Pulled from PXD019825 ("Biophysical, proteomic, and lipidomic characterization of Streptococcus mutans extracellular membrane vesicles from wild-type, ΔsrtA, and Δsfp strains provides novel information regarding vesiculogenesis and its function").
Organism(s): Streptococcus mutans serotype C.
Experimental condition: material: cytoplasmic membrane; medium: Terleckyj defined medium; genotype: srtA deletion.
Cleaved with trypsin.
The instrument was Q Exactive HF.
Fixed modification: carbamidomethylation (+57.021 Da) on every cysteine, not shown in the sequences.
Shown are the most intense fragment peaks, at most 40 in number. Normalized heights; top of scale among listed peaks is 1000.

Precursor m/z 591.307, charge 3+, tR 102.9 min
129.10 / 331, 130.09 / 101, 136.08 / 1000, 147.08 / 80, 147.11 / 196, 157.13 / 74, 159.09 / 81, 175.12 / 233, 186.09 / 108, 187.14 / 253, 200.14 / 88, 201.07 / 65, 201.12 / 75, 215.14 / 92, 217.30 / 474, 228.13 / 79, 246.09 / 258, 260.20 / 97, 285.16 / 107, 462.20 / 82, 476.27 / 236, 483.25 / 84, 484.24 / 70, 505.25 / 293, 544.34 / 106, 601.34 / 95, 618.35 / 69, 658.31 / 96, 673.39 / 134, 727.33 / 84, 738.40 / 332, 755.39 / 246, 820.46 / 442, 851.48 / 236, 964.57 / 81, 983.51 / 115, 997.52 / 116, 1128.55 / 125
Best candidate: SSSATIELYFENGLLK - high, 90%
PTMs: none
Molecular formula: C80H126N18O27
Matched intensity: 46%
Bond coverage: 7 of 15
Organism: Streptococcus mutans
Assigned peaks: 147.11 y1 | 260.20 y2 | 187.14 y3²⁺ | 544.34 y5 | 673.39 y6 | 820.46 y7 | 983.51 y8 | 129.10 y1-H2O | 130.09 y1-NH3 | 483.25 y8-H2O²⁺ | 658.31 b7-H2O | 147.08 a2 | 285.16 NGL internal | 136.08 Imm-Y
Likely interfering peptide: KSDMPVEAIDYFLLHQANIR/4 at m/z 590.81, with 175.12 y1 | 462.20 b4 | 601.34 y5 | 738.40 y6 | 851.48 y7 | 964.57 y8